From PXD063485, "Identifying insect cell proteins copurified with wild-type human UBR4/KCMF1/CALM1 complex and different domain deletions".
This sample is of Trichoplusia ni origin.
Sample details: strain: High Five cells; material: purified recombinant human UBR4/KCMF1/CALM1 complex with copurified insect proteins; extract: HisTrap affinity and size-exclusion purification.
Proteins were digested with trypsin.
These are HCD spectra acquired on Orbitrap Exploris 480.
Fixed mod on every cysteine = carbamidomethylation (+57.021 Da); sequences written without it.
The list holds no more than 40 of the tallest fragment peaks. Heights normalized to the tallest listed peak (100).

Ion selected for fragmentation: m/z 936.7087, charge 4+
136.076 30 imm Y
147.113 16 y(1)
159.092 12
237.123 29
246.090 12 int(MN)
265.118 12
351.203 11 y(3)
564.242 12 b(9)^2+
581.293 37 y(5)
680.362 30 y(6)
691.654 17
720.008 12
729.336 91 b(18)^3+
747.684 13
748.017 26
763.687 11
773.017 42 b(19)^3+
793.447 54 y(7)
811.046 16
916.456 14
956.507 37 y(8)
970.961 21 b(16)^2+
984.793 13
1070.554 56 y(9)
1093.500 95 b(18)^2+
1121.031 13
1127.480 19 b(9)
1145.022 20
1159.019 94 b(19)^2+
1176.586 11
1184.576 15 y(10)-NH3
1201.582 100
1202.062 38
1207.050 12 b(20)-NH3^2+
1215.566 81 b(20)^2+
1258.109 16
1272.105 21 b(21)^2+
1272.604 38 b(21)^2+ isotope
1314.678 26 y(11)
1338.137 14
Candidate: YYDRNKGDDLQISRTDMNMLIMNYLVTEGFK
Match confidence: 90%
Modifications: none | Theoretical neutral mass: 3742.7793 Da | Mass error: +7.0 ppm | Intensity explained: 69% | Backbone bonds with an ion: 13 of 30 | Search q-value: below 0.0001 | Order taken from the database: Y1-D9, L10-D16, M17-N18, T27-E28, G29-F30